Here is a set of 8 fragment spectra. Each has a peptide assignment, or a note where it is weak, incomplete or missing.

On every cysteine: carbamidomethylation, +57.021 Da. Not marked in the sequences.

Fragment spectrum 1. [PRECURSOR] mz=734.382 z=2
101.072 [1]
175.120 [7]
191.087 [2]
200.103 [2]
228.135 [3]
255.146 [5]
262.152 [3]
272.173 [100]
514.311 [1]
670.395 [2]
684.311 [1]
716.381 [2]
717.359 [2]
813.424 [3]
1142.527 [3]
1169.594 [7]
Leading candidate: GLGAPTGTPSDKPNR, probability 90%
Source protein: Neutral metalloproteinase (prtS, A0ABY3Z6J2)
Organism: Streptomyces rimosus
Stretches of unproven order: G1-G3, P5-T8, P9-D11, K12-N14
Marked peaks: 175.120 is y1 | 514.311 is y4 | 813.424 is y7 | 1169.594 is y11 | 228.135 is b3

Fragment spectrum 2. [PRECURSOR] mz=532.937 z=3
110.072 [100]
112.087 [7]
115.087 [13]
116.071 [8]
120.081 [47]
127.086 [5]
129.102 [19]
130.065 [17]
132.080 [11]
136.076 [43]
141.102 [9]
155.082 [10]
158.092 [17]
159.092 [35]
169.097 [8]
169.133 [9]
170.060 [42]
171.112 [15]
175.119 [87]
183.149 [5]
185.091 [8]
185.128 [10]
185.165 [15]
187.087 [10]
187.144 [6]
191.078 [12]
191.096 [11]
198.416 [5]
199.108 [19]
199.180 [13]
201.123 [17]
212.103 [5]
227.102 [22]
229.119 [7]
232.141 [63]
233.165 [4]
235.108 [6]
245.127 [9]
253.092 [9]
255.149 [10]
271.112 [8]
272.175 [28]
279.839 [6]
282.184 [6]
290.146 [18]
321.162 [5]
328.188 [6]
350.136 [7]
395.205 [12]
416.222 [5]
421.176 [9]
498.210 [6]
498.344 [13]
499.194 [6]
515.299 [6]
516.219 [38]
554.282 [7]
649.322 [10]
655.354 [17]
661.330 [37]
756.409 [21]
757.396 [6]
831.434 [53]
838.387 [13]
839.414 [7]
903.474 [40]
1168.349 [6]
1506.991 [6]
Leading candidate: WLAADHFTFLGYR, probability 99%
Source protein: NAD-specific glutamate dehydrogenase (gdhB2, A0ABY3Z564)
Organism: Streptomyces rimosus
Stretches of unproven order: W1-L2, A3-H6, F9-L10, G11-Y12
Marked peaks: 175.119 is y1 | 395.205 is y3 | 655.354 is y5 | 756.409 is y6 | 903.474 is y7 | 649.322 is y11 2+ | 158.092 is y1-NH3 | 272.175 is a2 | 110.072 is imm. H | 112.087 is imm. R-NH3 | 120.081 is imm. F | 136.076 is imm. Y | 159.092 is imm. W

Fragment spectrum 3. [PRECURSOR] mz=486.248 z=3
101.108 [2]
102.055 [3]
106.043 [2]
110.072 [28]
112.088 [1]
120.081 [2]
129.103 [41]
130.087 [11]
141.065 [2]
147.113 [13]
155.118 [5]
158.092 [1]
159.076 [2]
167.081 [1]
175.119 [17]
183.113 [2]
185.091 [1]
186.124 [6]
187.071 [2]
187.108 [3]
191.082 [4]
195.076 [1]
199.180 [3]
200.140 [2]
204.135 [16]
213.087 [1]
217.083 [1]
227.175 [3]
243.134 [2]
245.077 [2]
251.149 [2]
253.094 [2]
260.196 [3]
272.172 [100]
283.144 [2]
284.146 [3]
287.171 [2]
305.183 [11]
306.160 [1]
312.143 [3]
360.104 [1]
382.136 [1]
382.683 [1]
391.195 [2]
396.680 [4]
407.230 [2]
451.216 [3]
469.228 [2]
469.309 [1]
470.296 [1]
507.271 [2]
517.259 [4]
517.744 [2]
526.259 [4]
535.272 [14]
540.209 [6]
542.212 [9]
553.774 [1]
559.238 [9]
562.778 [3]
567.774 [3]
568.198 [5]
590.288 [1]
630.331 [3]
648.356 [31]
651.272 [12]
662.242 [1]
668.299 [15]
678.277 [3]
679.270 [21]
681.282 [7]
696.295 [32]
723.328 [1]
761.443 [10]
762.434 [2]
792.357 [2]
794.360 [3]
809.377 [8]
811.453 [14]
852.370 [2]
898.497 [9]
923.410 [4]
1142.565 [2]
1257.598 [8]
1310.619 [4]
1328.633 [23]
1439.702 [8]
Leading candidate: KADEDHLLETTGK, probability 99%
Source protein: Ketol-acid reductoisomerase (NADP(+)) (ilvC, A0ABY3YYL1)
Organism: Streptomyces rimosus
Stretches of unproven order: none
Marked peaks: 147.113 is y1 | 204.135 is y2 | 305.183 is y3 | 535.272 is y5 | 648.356 is y6 | 761.443 is y7 | 898.497 is y8 | 507.271 is y9 2+ | 1142.565 is y10 | 1257.598 is y11 | 1328.633 is y12 | 200.140 is b2 | 559.238 is b5 | 696.295 is b6 | 809.377 is b7 | 526.259 is b9 2+ | 1310.619 is b12 | 129.103 is y1-H2O | 130.087 is y1-NH3 | 186.124 is y2-H2O | 187.108 is y2-NH3 | 517.259 is y5-H2O | 562.778 is y10-H2O 2+ | 183.113 is b2-NH3 | 542.212 is b5-NH3 | 678.277 is b6-H2O | 679.270 is b6-NH3 | 792.357 is b7-NH3 | 396.680 is b7-NH3 2+ | 517.744 is b9-NH3 2+ | 567.774 is b10-H2O 2+ | 101.108 is a1 | 287.171 is a3 | 668.299 is a6 | 141.065 is int. TG-H2O | 159.076 is int. TG | 187.071 is int. AD | 199.180 is int. LL-CO | 217.083 is int. DE-CO | 227.175 is int. LL | 243.134 is int. LE | 245.077 is int. DE | 251.149 is int. HL | 253.094 is int. DH | 360.104 is int. DED | 382.136 is int. EDH | 102.055 is imm. E | 110.072 is imm. H

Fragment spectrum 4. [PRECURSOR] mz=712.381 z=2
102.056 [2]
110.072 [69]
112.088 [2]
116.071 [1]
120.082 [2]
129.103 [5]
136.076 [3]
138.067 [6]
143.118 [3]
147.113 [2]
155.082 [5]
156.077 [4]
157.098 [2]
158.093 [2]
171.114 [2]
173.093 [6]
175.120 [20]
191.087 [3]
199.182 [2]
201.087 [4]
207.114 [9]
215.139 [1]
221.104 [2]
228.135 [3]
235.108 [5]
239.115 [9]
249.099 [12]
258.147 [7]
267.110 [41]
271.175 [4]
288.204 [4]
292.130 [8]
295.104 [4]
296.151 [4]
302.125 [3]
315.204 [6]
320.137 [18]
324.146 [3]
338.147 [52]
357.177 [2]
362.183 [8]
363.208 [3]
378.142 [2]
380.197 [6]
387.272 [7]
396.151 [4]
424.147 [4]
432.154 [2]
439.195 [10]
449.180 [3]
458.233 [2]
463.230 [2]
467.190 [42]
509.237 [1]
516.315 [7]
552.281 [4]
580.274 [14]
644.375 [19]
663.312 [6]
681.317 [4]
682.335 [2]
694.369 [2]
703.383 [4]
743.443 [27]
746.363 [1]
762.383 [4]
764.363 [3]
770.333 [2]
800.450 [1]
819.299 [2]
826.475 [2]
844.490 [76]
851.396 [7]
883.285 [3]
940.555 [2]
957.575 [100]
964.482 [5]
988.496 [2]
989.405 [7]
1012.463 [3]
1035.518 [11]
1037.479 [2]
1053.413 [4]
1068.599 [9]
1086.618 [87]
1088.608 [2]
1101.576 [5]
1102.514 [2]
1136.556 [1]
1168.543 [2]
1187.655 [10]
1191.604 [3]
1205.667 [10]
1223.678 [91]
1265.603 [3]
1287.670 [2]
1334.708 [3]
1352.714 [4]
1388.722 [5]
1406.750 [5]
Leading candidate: AEHELTVQEVLR, probability 99%
Source protein: Phosphoenolpyruvate carboxylase (ppc, A0ABY3Z4W4)
Organism: Streptomyces rimosus
Stretches of unproven order: none
Marked peaks: 175.120 is y1 | 288.204 is y2 | 387.272 is y3 | 516.315 is y4 | 644.375 is y5 | 743.443 is y6 | 844.490 is y7 | 957.575 is y8 | 1086.618 is y9 | 1223.678 is y10 | 1352.714 is y11 | 201.087 is b2 | 338.147 is b3 | 467.190 is b4 | 580.274 is b5 | 681.317 is b6 | 1136.556 is b10 | 158.093 is y1-NH3 | 271.175 is y2-NH3 | 826.475 is y7-H2O | 940.555 is y8-NH3 | 1068.599 is y9-H2O | 1205.667 is y10-H2O | 1334.708 is y11-H2O | 320.137 is b3-H2O | 449.180 is b4-H2O | 663.312 is b6-H2O | 762.383 is b7-H2O | 173.093 is a2 | 439.195 is a4 | 552.281 is a5 | 703.383 is p-H2O 2+ | 215.139 is int. LT | 228.135 is int. VQ | 239.115 is int. EH-CO | 249.099 is int. EH-H2O | 267.110 is int. EH | 357.177 is int. VQE | 362.183 is int. HEL-H2O | 378.142 is int. EHE-H2O | 380.197 is int. HEL | 396.151 is int. EHE | 509.237 is int. EHEL | 102.056 is imm. E | 110.072 is imm. H | 112.088 is imm. R-NH3

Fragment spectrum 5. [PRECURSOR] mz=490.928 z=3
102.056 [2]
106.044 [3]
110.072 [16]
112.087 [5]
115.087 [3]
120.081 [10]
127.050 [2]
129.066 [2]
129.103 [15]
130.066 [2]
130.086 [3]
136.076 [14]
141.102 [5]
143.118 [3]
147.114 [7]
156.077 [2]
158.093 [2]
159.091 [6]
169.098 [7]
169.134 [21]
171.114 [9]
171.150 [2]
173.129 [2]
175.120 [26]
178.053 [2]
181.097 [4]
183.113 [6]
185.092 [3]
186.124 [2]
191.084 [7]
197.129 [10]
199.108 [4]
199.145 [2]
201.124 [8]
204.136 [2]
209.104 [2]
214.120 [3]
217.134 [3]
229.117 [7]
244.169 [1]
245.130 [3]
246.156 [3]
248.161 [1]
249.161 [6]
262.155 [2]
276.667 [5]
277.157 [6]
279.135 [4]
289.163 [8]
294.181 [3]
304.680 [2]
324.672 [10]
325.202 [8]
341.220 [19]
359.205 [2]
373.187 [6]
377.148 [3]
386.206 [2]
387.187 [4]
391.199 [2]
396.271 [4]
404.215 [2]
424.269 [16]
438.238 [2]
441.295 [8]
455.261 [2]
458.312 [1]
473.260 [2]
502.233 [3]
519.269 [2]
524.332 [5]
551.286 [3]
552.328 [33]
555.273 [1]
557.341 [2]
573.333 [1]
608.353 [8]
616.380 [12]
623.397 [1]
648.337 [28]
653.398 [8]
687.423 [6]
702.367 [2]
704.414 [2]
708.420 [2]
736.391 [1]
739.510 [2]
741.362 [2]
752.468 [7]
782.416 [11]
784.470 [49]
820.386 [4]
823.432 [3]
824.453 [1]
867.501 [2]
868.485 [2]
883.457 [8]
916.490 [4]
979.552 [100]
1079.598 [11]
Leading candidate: RPAVQVGDPFQEK, probability 99%
Source protein: Phosphoribosylformylglycinamidine synthase subunit PurL (purL, A0ABY3Z3V4)
Organism: Streptomyces rimosus
Stretches of unproven order: R1-A3, Q11-E12
Marked peaks: 147.114 is y1 | 404.215 is y3 | 551.286 is y4 | 648.337 is y5 | 324.672 is y5 2+ | 820.386 is y7 | 325.202 is b3 | 424.269 is b4 | 552.328 is b5 | 276.667 is b5 2+ | 708.420 is b7 | 129.103 is y1-H2O | 130.086 is y1-NH3 | 386.206 is y3-H2O | 387.187 is y3-NH3 | 396.271 is a4 | 524.332 is a5 | 373.187 is int. PFQ | 502.233 is int. PFQE | 102.056 is imm. E | 112.087 is imm. R-NH3 | 120.081 is imm. F

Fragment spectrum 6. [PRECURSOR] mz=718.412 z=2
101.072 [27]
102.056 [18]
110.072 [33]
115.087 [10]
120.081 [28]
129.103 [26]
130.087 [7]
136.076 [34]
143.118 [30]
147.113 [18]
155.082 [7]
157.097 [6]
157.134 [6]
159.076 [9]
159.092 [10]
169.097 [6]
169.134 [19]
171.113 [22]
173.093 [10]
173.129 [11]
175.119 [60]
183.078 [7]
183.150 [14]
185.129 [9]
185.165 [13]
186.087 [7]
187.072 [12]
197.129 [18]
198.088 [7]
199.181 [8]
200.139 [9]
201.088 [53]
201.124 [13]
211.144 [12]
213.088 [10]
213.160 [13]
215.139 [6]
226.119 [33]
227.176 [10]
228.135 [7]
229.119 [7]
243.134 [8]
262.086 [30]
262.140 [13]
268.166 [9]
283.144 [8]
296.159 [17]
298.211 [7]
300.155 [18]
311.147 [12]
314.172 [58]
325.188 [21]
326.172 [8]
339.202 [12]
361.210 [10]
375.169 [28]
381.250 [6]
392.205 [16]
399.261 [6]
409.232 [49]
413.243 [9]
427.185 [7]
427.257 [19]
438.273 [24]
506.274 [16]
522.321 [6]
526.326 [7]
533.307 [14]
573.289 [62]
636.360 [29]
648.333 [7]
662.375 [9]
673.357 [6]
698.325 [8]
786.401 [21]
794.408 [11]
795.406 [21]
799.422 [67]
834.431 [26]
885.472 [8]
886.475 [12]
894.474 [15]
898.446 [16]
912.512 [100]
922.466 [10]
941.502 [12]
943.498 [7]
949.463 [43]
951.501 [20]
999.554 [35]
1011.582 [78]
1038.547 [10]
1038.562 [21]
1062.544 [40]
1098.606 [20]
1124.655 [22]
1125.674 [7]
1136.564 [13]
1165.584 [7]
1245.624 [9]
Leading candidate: LPQVLVNVPDVDK, probability 90%
Source protein: Phosphoglucosamine mutase (glmM, A0ABY3Z3M7)
Organism: Streptomyces rimosus
Stretches of unproven order: L1-P2, N7-V8, P9-D10
Marked peaks: 147.113 is y1 | 262.140 is y2 | 361.210 is y3 | 573.289 is y5 | 786.401 is y7 | 885.472 is y8 | 211.144 is b2 | 339.202 is b3 | 438.273 is b4 | 129.103 is y1-H2O | 130.087 is y1-NH3 | 183.150 is a2 | 101.072 is imm. Q

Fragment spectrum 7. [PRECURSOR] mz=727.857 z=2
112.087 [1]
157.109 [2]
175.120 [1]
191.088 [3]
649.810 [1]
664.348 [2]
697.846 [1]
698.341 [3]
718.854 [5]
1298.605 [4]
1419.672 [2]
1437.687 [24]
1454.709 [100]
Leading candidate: RPYVHSVGHCSR, probability 60% / another sequence or form, probability 40%
Marked peaks: 175.120 is y1 | 1298.605 is y11 | 649.810 is y11 2+ | 157.109 is y1-H2O | 718.854 is p-H2O 2+ | 1454.709 is p | 112.087 is imm. R-NH3

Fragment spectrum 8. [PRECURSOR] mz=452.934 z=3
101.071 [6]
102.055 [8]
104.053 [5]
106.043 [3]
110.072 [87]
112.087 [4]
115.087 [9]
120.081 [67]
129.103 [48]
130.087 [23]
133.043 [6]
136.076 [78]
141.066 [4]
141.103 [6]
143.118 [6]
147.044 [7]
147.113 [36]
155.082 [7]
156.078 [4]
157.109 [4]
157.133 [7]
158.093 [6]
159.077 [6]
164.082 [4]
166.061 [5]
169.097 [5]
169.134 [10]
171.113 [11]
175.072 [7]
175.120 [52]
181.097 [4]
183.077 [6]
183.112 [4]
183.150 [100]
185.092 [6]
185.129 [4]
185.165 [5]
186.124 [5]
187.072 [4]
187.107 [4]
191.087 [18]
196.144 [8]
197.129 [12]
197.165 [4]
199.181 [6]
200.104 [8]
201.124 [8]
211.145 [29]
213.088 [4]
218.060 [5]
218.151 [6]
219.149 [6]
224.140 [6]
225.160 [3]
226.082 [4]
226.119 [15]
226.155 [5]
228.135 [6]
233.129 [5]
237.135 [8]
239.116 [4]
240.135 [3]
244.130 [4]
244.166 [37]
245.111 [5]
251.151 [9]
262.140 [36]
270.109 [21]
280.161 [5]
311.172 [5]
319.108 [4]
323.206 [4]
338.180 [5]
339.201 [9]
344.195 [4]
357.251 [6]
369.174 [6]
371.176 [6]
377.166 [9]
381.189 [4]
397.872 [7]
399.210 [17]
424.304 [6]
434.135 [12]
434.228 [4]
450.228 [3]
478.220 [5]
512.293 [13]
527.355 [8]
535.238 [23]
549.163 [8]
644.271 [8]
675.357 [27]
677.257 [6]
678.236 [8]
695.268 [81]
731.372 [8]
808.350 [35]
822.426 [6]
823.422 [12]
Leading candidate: DSGKPVFVAVLPK, probability 90%
Source protein: DUF5129 domain-containing protein (SRIMR7_04930, A0ABY3YVE8)
Organism: Streptomyces rimosus
Stretches of unproven order: D1-F7, A9-V10
Marked peaks: 147.113 is y1 | 244.166 is y2 | 357.251 is y3 | 527.355 is y5 | 731.372 is b7 | 129.103 is y1-H2O | 130.087 is y1-NH3 | 226.155 is y2-H2O | 175.072 is a2 | 120.081 is imm. F

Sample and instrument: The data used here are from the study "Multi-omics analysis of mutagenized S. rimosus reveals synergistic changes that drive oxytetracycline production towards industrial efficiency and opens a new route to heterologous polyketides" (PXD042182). Organism of origin: Streptomyces rimosus subsp. rimosus. The peptides result from digestion with trypsin. The data come from Q Exactive HF. Charge deconvolution was applied to those fragments whose charge was readable.